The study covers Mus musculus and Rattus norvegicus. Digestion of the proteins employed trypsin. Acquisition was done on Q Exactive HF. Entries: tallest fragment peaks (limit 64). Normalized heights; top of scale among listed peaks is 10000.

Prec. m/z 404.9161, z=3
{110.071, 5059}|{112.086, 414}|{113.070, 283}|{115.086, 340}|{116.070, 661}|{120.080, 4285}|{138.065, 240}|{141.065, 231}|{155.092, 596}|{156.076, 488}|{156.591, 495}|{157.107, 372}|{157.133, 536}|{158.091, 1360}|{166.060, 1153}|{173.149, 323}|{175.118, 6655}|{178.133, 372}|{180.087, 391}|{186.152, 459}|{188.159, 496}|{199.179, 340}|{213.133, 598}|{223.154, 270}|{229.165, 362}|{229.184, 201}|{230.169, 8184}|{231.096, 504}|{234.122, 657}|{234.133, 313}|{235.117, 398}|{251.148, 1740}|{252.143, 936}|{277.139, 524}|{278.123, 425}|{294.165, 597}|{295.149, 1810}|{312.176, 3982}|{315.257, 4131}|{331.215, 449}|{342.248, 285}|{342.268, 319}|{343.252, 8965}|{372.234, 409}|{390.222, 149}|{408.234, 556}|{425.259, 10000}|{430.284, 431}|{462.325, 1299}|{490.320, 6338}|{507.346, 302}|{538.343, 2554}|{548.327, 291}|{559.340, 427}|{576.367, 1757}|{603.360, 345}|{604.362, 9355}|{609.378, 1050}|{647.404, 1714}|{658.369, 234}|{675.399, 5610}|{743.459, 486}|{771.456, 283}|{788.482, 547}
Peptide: (+229.16)-LFNAIIHR [confident]
Chemical formula: C54[13C]4H94N15[15N]O12
Monoisotopic mass: 1211.7342 Da
Mass error: -6.3 ppm
Explained intensity: 86%
Precursor neutral mass: 1211.726 Da
Order not shown by the fragments: none
Peak labels: imm(H) (110.071), imm(R-17) (112.086), imm(F) (120.080), y2(2+) (156.591), y1-18 (157.107), y1-17 (158.091), y1 (175.118), y3(2+) (213.133), int IH-28 (223.154), whole tag (230.169), int IH (251.148), y2-18 (294.165), y2-17 (295.149), y2 (312.176), a1 (315.257), b1 (343.252), y3-17 (408.234), y3 (425.259), a2 (462.325), b2 (490.320), y4 (538.343), a3 (576.367), b3 (604.362), y5 (609.378), a4 (647.404), b4-17 (658.369), b4 (675.399), b5-17 (771.456), b5 (788.482)